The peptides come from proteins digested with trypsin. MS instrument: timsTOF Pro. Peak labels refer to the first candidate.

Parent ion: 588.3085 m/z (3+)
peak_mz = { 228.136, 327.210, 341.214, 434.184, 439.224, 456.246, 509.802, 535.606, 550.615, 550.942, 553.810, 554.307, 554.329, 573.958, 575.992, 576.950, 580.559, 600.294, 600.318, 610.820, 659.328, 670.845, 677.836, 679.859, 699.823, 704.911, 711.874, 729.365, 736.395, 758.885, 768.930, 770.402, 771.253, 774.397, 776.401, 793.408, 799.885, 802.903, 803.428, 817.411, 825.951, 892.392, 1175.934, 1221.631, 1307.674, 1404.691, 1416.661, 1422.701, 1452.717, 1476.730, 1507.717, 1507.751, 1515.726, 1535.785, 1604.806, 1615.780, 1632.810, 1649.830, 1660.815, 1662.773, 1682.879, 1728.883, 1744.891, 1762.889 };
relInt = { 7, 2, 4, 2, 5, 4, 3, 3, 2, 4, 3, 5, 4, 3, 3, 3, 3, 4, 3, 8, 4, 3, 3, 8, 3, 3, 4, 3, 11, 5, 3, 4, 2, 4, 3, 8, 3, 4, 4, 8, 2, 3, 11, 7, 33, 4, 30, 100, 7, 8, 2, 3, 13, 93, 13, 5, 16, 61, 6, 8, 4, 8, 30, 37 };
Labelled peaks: y9^2+ at 509.802, y11^2+ at 610.820, y12 at 1307.674, y13 at 1422.701, y14 at 1535.785, y15 at 1649.830, y15^3+ at 550.615, b2 at 228.136, b3 at 341.214, b4 at 456.246, b13 at 1404.691, y15-NH3 at 1632.810, b4-NH3 at 439.224, b14-H2O^2+ at 729.365
Candidates, best first:
#1 INIDSDSRLAM[+15.9949]TAAIR, probability 90%
Chemical formula: C72H127N23O26S; Precursor error: -0.4 ppm; Cleavages seen: 7 of 15